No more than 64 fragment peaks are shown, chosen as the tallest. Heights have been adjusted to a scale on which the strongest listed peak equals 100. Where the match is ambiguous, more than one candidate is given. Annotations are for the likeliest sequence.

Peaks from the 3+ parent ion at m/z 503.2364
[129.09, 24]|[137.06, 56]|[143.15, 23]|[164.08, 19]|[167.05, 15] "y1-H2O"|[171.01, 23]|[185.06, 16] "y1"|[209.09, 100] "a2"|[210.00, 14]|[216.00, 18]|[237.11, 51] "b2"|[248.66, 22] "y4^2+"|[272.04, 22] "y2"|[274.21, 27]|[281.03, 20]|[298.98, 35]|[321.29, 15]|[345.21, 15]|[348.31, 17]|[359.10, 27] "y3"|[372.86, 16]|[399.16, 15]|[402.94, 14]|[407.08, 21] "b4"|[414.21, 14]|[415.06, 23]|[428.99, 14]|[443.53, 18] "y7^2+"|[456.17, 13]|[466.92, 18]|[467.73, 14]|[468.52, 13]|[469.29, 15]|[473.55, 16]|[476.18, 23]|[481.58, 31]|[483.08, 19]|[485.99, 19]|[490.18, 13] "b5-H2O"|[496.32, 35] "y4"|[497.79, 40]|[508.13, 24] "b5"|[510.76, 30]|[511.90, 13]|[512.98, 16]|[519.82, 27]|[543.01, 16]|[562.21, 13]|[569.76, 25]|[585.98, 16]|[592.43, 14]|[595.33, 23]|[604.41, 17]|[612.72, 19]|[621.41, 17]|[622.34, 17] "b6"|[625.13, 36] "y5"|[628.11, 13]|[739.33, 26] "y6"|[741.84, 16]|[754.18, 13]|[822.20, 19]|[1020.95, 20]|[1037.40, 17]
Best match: HVAVTNM(ox)NEHSSR(+10) [0.99]
Precursor error: +0.1 ppm; Intensity explained: 31%; Bond coverage: 10 of 12; Neutral mass: 1506.687 Da

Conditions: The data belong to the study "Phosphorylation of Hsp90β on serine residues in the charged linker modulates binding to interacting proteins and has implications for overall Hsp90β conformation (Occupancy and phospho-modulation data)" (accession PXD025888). The sample was prepared from Homo sapiens. Data were collected on Orbitrap Fusion. Fragment m/z values are accurate only to about 0.5.